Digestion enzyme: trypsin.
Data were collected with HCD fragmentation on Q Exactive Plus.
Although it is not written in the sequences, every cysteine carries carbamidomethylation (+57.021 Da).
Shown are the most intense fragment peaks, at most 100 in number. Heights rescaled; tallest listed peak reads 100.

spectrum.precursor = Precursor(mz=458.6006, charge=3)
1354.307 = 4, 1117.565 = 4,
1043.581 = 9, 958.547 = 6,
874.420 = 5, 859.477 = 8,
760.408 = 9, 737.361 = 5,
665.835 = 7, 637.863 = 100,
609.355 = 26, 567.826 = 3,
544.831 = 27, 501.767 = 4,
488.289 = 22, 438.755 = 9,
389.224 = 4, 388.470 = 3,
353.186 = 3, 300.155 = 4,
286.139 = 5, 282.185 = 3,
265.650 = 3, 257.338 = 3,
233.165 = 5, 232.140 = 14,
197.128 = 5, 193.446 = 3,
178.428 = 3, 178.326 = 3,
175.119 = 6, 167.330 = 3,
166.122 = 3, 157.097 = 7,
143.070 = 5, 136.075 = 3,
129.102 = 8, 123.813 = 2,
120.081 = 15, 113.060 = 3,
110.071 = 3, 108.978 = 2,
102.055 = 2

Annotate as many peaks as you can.
102.055: Imm-E; 120.081: Imm-F; 129.102: a2; 157.097: b2; 175.119: y1; 232.140: y2; 286.139: b3; 300.155: GEI internal; 389.224: y6++; 438.755: y7++; 488.289: y8++; 544.831: y9++; 609.355: y10++; 637.863: y11++; 760.408: y6-NH3; 859.477: y7-NH3; 958.547: y8-NH3

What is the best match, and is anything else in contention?
  VGEIVVFRIEGR: 99%

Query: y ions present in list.
y1, y2, y6, y7, y8, y9, y10 and y11.

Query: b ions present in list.
b2 and b3.